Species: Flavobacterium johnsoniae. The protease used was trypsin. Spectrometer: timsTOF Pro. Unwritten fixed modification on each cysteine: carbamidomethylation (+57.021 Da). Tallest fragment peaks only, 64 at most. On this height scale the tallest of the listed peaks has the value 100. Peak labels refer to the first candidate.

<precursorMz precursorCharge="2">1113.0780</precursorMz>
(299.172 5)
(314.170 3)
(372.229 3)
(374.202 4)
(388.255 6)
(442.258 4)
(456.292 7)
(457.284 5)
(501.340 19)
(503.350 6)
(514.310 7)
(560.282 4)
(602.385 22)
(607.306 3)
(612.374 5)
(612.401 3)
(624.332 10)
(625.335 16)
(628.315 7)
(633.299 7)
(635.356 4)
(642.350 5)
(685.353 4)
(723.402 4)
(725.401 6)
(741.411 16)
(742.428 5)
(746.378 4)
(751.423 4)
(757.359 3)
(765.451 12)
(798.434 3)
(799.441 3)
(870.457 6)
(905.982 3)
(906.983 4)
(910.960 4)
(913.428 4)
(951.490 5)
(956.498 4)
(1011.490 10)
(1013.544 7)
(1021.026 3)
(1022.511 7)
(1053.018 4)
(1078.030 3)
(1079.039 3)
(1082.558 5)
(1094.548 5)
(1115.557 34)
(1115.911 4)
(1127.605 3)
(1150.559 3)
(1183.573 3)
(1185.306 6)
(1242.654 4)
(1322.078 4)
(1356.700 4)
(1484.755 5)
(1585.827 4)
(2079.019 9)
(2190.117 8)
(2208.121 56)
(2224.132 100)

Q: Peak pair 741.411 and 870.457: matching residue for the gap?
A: A residue mass of 129.043, that of glutamate (E), matches the observed gap of 129.046.

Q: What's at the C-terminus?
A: Lysine, symbol K.

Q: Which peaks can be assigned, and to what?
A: 388.255 (y3); 501.340 (y4); 602.385 (y5); 765.451 (y6); 1127.605 (y9); 1484.755 (y12); 1021.026 (y17(2+)); 299.172 (b3); 642.350 (b6); 741.411 (b7); 870.457 (b8); 2079.019 (b18); 624.332 (b6-18); 723.402 (b7-18)

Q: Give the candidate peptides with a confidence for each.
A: {"AINLTEVENNNTFYTLQLK": "99%"}

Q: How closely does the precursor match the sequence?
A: By calculation the m/z is 1113.0761, which means an error of +1.7 ppm.

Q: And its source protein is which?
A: Protein nucleotidyltransferase YdiU (ydiU, A5FG48), residues 105 to 123.

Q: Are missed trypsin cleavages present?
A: Missed sites: 0.

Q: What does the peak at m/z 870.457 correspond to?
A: Identity of m/z 870.457: b8 - the first 8 residues (AINLTEVE), charge 1+.